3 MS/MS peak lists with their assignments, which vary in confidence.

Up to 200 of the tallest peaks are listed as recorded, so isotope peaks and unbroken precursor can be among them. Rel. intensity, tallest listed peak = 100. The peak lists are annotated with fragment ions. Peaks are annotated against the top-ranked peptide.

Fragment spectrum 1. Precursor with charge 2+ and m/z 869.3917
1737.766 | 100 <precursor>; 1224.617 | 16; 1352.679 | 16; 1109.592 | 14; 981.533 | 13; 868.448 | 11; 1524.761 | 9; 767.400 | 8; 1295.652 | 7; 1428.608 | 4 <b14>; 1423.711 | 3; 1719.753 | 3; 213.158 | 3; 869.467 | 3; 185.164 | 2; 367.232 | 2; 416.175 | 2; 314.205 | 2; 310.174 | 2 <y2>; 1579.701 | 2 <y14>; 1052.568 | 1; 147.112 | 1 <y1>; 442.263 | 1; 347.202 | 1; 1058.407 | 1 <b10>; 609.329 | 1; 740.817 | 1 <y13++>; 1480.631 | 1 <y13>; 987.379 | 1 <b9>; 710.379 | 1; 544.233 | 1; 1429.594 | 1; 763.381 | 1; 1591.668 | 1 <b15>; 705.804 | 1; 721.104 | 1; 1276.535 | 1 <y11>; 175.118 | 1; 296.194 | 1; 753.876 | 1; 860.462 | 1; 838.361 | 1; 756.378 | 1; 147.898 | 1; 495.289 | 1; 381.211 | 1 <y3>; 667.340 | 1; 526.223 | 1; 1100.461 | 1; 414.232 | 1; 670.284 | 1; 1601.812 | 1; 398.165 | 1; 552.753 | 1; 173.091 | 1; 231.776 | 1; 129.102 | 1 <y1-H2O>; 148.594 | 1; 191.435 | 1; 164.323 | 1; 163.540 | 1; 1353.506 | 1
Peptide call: SAVGFNEMEAPTTAYK with a sodium ion in place of a proton (+21.982 Da); the site is not settled - 40%
Neutral mass: 1736.769 Da

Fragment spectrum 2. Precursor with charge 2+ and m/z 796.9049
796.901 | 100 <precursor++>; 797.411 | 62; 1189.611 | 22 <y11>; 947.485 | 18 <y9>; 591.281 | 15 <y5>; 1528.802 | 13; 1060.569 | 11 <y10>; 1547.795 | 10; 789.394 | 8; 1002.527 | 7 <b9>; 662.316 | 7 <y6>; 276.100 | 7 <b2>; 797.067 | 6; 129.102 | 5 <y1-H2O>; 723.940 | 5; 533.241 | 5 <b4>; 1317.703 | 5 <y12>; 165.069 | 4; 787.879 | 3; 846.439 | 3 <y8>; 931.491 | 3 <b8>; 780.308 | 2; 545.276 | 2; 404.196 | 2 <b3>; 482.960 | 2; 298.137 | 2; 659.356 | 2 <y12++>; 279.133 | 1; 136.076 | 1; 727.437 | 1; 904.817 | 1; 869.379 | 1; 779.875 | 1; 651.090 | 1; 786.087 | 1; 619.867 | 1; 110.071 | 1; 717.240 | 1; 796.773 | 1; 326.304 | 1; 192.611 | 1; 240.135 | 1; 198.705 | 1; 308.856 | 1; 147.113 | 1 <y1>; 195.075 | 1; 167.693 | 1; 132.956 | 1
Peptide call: M[Oxidation]QKEITALAPS[Formyl]TMK - 45%; or M[Oxidation]QKEITALAPST[Formyl]MK - 40%
Neutral mass: 1591.795 Da

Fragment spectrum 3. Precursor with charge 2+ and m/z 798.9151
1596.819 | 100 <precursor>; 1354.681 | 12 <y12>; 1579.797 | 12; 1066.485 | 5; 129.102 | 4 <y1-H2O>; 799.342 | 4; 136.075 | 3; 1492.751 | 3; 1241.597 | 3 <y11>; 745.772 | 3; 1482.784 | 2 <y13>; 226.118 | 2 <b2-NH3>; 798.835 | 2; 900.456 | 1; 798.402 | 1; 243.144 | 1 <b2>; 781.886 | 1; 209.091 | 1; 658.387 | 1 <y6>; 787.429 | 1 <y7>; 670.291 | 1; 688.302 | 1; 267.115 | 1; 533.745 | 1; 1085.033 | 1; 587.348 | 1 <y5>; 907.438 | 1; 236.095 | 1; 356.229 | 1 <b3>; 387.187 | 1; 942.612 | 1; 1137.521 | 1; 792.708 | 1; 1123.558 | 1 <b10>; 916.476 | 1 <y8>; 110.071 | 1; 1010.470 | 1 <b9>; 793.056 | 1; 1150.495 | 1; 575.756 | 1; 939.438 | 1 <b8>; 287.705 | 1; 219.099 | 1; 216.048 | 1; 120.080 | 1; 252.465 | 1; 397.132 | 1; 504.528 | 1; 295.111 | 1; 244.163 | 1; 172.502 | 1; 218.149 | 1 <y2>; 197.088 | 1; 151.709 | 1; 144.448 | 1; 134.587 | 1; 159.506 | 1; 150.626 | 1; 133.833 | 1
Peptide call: NKLN[Ammonia-loss]DLEEALQQAK - 35%
Neutral mass: 1595.816 Da

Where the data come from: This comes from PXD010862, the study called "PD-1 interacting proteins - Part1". Sampled organism(s): Mus musculus. The enzyme used for digestion was trypsin. Measured on Orbitrap Fusion Lumos. Charge deconvolution was applied to those fragments whose charge was readable.